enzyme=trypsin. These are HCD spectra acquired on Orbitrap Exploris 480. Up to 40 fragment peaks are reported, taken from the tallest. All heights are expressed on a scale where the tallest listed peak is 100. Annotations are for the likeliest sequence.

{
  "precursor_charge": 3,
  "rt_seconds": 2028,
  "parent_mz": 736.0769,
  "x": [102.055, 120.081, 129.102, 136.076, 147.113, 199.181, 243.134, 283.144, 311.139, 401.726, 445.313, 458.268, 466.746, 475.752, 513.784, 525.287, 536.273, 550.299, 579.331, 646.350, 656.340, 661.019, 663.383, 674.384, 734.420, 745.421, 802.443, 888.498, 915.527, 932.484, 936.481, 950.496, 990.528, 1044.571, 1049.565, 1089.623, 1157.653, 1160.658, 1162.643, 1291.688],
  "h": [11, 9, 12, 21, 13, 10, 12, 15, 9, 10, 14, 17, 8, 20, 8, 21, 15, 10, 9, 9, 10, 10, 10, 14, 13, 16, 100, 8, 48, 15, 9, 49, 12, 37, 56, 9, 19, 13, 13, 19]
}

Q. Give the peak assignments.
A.
802.44	y(8)
1049.57	b(10)
950.50	b(9)
915.53	y(9)
1044.57	y(10)
525.29	b(10)(2+)
475.75	b(9)(2+)
1291.69	b(12)
1157.65	y(11)
458.27	y(9)(2+)
745.42	y(7)
932.48	b(9)-H2O
674.38	y(6)
445.31	y(4)
734.42	b(7)
147.11	y(1)
1162.64	b(11)
990.53	y(19)(2+)
129.10	y(1)-H2O
243.13	internal EL
102.06	E immonium
663.38	b(6)
199.18	a(2)
401.73	y(8)(2+)
550.30	b(5)
579.33	y(11)(2+)
646.35	b(12)(2+)
513.78	y(10)-H2O(2+)
466.75	b(9)-H2O(2+)

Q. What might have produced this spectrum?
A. {"ILGHELASEVLEIGANDKGIK": "almost certain"}

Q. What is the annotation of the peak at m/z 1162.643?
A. The peak at m/z 1162.643 is the ion b(11), which here means the first 11 residues (ILGHELASEVL), charge 1+.